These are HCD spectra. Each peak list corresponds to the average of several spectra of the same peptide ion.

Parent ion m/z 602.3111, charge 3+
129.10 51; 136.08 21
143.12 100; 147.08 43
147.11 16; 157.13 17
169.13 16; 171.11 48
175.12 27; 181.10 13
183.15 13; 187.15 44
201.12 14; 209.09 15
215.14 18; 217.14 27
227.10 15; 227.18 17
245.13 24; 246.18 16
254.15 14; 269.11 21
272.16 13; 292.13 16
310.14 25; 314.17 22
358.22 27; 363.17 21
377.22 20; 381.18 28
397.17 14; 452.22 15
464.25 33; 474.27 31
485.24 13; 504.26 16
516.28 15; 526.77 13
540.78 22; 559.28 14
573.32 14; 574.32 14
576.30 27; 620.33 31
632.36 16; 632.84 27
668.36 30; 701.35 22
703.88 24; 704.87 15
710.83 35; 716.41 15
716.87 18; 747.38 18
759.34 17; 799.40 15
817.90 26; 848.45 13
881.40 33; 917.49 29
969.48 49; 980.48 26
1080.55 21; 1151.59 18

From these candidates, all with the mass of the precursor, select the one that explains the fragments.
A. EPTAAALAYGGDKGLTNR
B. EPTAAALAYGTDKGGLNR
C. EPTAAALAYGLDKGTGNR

Pick C, EPTAAALAYGLDKGTGNR. Matched b and y ions by option: 10 for A, 11 for B and 13 for C.

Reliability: 0.99
Peak annotations: 136.08 immonium Y, 175.12 y1, 209.09 b2-H2O, 227.10 b2, 292.13 int. AYG, 310.14 b3-H2O, 381.18 b4-H2O, 452.22 b5-H2O, 504.26 y5, 540.78 y10^2, 576.30 y11^2, 632.36 y6, 632.84 y12^2, 668.36 y13^2, 703.88 y14^2, 747.38 y7, 917.49 y9, 1080.55 y10, 1151.59 y11